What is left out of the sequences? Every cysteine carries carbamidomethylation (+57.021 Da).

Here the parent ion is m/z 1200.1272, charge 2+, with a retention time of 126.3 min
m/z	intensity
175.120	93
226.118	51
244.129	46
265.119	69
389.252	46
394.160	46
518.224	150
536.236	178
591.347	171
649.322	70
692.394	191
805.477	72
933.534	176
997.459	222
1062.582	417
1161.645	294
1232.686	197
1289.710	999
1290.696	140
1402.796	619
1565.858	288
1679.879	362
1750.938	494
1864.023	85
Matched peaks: 175.120 [y1], 226.118 [b3-18], 244.129 [b3], 265.119 [internal TY], 389.252 [y3], 394.160 [internal TYE], 518.224 [b5-18], 536.236 [b5], 591.347 [y5], 649.322 [b6], 692.394 [y6], 805.477 [y7], 933.534 [y8], 997.459 [b9], 1062.582 [y9], 1161.645 [y10], 1232.686 [y11], 1289.710 [y12], 1402.796 [y13], 1565.858 [y14], 1750.938 [y16], 1864.023 [y17]
Best candidate: AATYEIANYLGAVEQLTTTTLR (0.99)
Chemical formula: C106H171N27O36
Calculated mass: 2398.2380 Da
Precursor mass error: +0.8 ppm
Share of listed intensity explained: 91%
Cleavages seen: 15 of 21
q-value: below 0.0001
Neutral mass: 2398.240 Da

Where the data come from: Sample origin: Microbacterium sp. Experimental condition: strain: HG3. Digest: trypsin. Note that the instrument was Q Exactive HF.